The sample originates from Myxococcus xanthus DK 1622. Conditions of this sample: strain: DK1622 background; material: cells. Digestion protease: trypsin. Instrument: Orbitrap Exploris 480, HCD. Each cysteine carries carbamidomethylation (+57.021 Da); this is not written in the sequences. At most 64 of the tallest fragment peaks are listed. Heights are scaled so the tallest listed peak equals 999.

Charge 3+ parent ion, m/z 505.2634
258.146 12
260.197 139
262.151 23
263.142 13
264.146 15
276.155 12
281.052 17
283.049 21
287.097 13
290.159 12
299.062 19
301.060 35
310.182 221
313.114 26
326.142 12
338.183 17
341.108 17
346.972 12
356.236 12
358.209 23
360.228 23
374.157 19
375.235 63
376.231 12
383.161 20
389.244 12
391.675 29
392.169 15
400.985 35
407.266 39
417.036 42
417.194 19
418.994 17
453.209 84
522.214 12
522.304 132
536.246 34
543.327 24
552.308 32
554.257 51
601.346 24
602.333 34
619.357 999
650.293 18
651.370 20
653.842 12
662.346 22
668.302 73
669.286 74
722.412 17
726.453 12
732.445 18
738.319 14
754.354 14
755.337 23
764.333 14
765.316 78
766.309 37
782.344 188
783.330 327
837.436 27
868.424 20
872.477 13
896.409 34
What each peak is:
| m/z | ion |
|---|---|
| 262.151 | y2 |
| 375.235 | y3 |
| 522.304 | y4 |
| 619.357 | y5 |
| 310.182 | y5++ |
| 732.445 | y6 |
| 338.183 | b3 |
| 453.209 | b4 |
| 554.257 | b5 |
| 668.302 | b6 |
| 782.344 | b7 |
| 391.675 | b7++ |
| 358.209 | y3-NH3 |
| 601.346 | y5-H2O |
| 602.333 | y5-NH3 |
| 536.246 | b5-H2O |
| 650.293 | b6-H2O |
| 326.142 | b6-NH3++ |
| 764.333 | b7-H2O |
| 765.316 | b7-NH3 |
| 383.161 | b7-NH3++ |
Suggested sequence: HSLDTNNIPFLSR (confidence 0.99)
Modifications: none
Mass error: -0.1 ppm
Protein match: Antifreeze protein (MXAN_5582, Q1D0V2)
Position in protein: 66-78
Species: Myxococcus xanthus
Order not shown by the fragments: H1-L3, S12-R13